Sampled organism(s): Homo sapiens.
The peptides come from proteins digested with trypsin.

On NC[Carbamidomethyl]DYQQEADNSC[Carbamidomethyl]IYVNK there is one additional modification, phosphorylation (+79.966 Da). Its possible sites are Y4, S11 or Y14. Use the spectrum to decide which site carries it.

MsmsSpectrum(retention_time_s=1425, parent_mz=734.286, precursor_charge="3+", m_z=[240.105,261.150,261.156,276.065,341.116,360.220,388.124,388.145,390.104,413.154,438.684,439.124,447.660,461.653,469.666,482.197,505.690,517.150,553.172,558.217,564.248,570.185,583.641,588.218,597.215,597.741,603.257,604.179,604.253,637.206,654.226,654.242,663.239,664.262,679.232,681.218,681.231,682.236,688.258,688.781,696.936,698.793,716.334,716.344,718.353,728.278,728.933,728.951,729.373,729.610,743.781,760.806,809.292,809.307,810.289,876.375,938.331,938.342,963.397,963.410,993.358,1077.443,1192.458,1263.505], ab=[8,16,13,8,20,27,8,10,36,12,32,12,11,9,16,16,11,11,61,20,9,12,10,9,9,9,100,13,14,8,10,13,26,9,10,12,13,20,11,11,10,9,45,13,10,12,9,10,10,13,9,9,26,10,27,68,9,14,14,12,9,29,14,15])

Ion evidence (y(4) at 603.257, y(5) at 716.334 and y(6) at 876.375) fits Y14, not S11. The signal assigned to b(4) at 553.172, y(4) at 603.257 and y(6) at 876.375 is compatible with Y14 and not with Y4. NC[Carbamidomethyl]DYQQEADNSC[Carbamidomethyl]IY[Phospho]VNK, modified at Y14.

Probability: 99%
Peak identities: 603.257 (y(4)); 876.375 (y(6)); 553.172 (b(4)); 716.334 (y(5)); 390.104 (b(3)); 438.684 (y(6)^2); 1077.443 (y(8)); 810.289 (b(6) M+1); 360.220 (y(3)); 809.292 (b(6)); 482.197 (y(7)^2); 1263.505 (y(10)); 963.397 (y(7)); 1192.458 (y(9)); 261.156 (y(2)); 681.231 (b(5)); 604.179 (internal-SC[Carbamidomethyl]IY[Phospho]); 439.124 (internal-C[Carbamidomethyl]DY); 728.278 (prec-H2O^3); 517.150 (internal-C[Carbamidomethyl]IY[Phospho]); 688.258 (y(11)-NH3^2); 388.145 (internal-ADNS); 938.331 (b(7)); 588.218 (y(9)-NH3^2); 760.806 (y(12)^2); 276.065 (internal-C[Carbamidomethyl]D)